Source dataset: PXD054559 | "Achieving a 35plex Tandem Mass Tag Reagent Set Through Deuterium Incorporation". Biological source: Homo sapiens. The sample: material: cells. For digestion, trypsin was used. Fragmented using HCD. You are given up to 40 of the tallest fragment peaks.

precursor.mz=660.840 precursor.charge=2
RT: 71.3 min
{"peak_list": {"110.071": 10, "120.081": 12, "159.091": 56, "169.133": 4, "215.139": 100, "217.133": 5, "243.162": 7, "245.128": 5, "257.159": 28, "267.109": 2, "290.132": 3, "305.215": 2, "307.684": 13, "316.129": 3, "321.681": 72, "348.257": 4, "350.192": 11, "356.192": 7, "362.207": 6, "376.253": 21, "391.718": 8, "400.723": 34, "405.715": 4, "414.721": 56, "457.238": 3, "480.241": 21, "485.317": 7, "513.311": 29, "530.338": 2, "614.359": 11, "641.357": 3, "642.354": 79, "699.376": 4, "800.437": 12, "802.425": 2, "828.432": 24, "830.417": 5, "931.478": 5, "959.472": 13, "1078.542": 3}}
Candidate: (+304.21)-AHEWMFPV
Match probability: 0.99
Modified residues: a TMTpro tag on the N-terminus; Elemental formula: C57[13C]7H90N12[15N]2O14S; Monoisotopic mass: 1319.6657 Da; Bond coverage: 6 of 7; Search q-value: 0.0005; Species: Homo sapiens; Measured neutral mass: 1319.665 Da
Fragment ions:
mz,ion
215.139,y2
642.354,b3
159.091,Imm-W
414.721,b4++
513.311,b2
828.432,b4
480.241,b5++
376.253,b1
959.472,b5
120.081,Imm-F
800.437,a4
614.359,a3
110.071,Imm-H
485.317,a2
362.207,y3
931.478,a5
245.128,int(FP)
217.133,int(FP-CO)
405.715,b4-H2O++
348.257,a1
316.129,int(EW)
305.215,tag ion
267.109,int(HE)